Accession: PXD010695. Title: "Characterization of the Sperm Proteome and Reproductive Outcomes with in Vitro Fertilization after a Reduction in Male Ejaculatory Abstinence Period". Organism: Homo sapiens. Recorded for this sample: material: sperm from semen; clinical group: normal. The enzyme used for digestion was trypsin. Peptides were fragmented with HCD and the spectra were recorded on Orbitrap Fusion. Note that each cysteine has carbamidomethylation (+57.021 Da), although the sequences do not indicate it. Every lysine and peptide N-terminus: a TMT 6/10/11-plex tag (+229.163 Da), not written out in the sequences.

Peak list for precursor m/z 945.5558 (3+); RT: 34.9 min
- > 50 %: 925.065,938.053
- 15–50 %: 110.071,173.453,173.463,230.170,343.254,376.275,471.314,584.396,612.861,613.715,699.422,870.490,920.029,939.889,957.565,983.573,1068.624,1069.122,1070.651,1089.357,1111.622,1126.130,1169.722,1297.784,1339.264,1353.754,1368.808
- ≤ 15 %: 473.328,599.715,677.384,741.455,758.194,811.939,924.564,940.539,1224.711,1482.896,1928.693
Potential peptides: {"LQLN[+0.9840]GNLQLELAQVLAQERPK": 0.99}
Chemical formula: C120[13C]8H218N32[15N]2O37
Calculated mass: 2833.6431 Da
Protein match: Fatty acid synthase (FASN, P49327)
Position in protein: 1188-1208
Protein's organism: Homo sapiens
Residues the ladder does not order: G5-N6, A16-R19
Explained peaks: 376.275 -> y1, 473.328 -> y2, 957.565 -> y6, 1070.651 -> y7, 1169.722 -> y8, 1297.784 -> y9, 1368.808 -> y10, 741.455 -> y11++, 1068.624 -> y17++, 1126.130 -> y18++, 343.254 -> b1, 471.314 -> b2, 584.396 -> b3, 699.422 -> b4, 870.490 -> b6, 983.573 -> b7, 1111.622 -> b8, 1224.711 -> b9, 1353.754 -> b10, 940.539 -> y6-NH3, 939.889 -> parent-NH3+++, 230.170 -> intact tag, 1069.122 -> y17++ iso1